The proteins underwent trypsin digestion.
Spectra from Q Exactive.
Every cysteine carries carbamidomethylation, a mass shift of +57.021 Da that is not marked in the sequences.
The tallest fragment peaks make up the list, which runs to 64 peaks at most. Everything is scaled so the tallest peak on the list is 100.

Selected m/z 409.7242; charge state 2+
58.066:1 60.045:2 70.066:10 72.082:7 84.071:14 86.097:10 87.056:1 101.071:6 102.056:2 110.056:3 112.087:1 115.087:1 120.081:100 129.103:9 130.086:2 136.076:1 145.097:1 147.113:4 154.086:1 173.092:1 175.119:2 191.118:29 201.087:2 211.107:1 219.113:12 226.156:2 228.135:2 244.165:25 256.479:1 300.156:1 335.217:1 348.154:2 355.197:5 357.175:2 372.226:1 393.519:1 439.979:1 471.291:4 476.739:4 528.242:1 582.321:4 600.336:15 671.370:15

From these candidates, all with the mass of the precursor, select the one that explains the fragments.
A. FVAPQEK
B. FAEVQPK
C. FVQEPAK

Chosen: B (FAEVQPK).

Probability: 0.99
Assigned peaks:
imm P	70.066
imm V	72.082
imm Q	101.071
imm E	102.056
imm F	120.081
y1-H2O	129.103
y1-NH3	130.086
y1	147.113
internal AE-CO	173.092
a2	191.118
internal AE	201.087
b2	219.113
y2-H2O	226.156
internal VQ	228.135
y2	244.165
internal AEV	300.156
b3	348.154
y3-NH3	355.197
internal EVQ	357.175
y3	372.226
y4	471.291
y5-H2O	582.321
y5	600.336
y6	671.370